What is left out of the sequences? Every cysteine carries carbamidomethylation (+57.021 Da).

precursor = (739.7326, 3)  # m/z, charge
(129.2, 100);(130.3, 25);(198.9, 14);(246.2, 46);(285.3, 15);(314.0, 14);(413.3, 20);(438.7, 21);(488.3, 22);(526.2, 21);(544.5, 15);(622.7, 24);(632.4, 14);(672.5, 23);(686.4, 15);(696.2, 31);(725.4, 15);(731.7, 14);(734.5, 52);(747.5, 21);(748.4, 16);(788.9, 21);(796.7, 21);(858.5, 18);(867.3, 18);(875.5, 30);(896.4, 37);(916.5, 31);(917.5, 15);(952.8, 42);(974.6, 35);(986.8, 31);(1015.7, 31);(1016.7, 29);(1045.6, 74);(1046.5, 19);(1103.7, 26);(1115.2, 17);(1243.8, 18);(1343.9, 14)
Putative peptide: KGQIVTCEVVEVKDSGLEVK (99%)
PTMs: only the fixed ones; Formula: C95H165N25O33S; Error: +1.7 ppm; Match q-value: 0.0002; Protein: 30S ribosomal protein S1 (rpsA, A0A1S1P200); Location: 459-478; Taxon: Methylorubrum extorquens; Neutral mass: 2216.176 Da; Residues the ladder does not order: K1-Q3, T6-E8, S15-G16, L17-E18, V19-K20
Peak labels: 246.2 = y2; 488.3 = y4; 632.4 = y6; 747.5 = y7; 875.5 = y8; 438.7 = y8(2+); 974.6 = y9; 1103.7 = y10; 896.4 = y16(2+); 952.8 = y17(2+); 526.2 = b5; 916.5 = b8; 1015.7 = b9; 1243.8 = b11; 622.7 = b11(2+); 986.8 = b18(2+); 129.2 = y1-18; 858.5 = y8-17; 917.5 = b8 13C

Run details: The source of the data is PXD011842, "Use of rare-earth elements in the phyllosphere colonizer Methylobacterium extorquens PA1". Organism: Methylorubrum extorquens PA1. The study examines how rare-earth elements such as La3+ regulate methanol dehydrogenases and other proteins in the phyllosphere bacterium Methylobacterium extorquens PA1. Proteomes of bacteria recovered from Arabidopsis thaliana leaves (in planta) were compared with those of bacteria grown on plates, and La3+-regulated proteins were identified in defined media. Experimental condition: strain: PA1; material: bacterial cells. Protein digestion was performed with trypsin. Note that the data were acquired on Orbitrap Fusion with HCD fragmentation. Expect fragment mass errors of up to 0.5 m/z.